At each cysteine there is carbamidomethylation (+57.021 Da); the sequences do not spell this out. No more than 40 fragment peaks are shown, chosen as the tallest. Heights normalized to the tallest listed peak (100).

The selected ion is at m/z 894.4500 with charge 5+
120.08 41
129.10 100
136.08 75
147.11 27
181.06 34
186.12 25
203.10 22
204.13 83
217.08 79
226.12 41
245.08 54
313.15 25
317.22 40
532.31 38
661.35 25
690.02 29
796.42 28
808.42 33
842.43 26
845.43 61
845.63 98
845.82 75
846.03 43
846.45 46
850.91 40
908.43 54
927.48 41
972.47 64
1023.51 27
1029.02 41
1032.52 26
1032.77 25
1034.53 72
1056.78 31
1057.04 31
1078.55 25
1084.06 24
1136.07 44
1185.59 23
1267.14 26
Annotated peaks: 129.10 is y1-18 | 845.63 is y38(5+) M+1 | 204.13 is y2 | 217.08 is a2 | 136.08 is imm. Y | 845.82 is y38(5+) M+2 | 972.47 is y18(2+) | 845.43 is y38(5+) | 908.43 is y17(2+) | 245.08 is b2 | 1136.07 is y21(2+) | 846.03 is y38(5+) M+3 | 120.08 is imm. F | 226.12 is internal PQ | 1029.02 is y19(2+) | 850.91 is y16(2+) | 317.22 is y3 | 532.31 is y6 | 808.42 is y8 | 1023.51 is y10 | 147.11 is y1 | 1267.14 is y23(2+) | 661.35 is y7 | 1078.55 is y20(2+) | 186.12 is y2-18 | 313.15 is internal PQS | 1185.59 is y22(2+)
Proposed sequence: DEPPQSPWDRVKDLATVYVDVLKDSGRDYVSQFEGSALGK picked at isotope +1 (prob. 90%)
Mods: none | Formula: C198H304N52O66 | From protein: Apolipoprotein A-I (APOA1, P02647) | Protein positions: 25-64 | Organism: Homo sapiens | Observed mass: 4467.214 Da (M+1 peak)

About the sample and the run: Taxon: Homo sapiens. Sample conditions: material: peripheral blood mononuclear cells; treatment: inflammatory stimulation; extract: cytoplasmic protein fraction; method: Q Exactive, shotgun LC-MS/MS. The method of fragmentation was HCD.